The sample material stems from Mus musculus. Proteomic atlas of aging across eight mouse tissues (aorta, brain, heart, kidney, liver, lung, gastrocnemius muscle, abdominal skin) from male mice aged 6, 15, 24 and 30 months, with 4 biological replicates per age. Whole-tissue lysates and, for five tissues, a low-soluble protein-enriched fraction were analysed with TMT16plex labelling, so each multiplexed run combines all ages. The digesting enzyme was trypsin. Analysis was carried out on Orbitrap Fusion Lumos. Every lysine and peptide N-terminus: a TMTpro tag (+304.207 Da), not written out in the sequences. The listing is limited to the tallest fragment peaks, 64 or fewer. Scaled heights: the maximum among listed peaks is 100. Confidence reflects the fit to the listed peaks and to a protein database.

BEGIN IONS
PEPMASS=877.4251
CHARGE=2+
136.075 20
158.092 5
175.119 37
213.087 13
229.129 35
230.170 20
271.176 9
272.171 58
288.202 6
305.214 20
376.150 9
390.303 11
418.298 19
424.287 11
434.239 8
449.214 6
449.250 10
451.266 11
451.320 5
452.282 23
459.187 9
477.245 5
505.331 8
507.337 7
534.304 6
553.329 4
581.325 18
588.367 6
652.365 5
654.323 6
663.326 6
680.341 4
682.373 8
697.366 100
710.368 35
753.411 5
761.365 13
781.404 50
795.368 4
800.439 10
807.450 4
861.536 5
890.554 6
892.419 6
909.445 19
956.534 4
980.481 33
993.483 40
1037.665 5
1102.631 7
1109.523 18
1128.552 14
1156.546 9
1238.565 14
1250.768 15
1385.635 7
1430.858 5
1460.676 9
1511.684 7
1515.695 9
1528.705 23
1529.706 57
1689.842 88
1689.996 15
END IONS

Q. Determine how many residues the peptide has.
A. Length: 11 residues.

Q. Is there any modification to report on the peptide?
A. Yes, modified as follows: oxidation on M8.

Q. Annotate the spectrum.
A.
mz,ion
136.075,Imm-Y
158.092,y_1-NH3
175.119,y_1
271.176,y_2-NH3
288.202,y_2
305.214,intact tag
376.150,PDY internal
424.287,a_1
434.239,y_3-NH3
451.266,y_3
452.282,b_1
534.304,y_4-CH4SO
553.329,a_2
581.325,b_2
682.373,a_3
697.366,y_5-CH4SO
710.368,b_3
753.411,a_4
761.365,y_5
781.404,b_4
909.445,y_7-CH4SO
980.481,y_8-CH4SO
993.483,b_6
1109.523,y_9-CH4SO
1128.552,a_7
1156.546,b_7
1238.565,y_10-CH4SO

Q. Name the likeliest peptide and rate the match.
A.
1. FEEAPDYM[+15.9949]YLR (near certain, 99%)

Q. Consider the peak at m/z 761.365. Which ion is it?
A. The peak at m/z 761.365 belongs to y_5, i.e. the last 5 residues (YMYLR), charge 1+.

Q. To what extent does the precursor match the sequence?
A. m/z calculated: 877.4250. Resulting error: +0.2 ppm.

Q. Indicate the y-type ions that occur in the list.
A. y1, y2, y3 and y5.

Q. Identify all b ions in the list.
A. b1, b2, b3, b4, b6 and b7.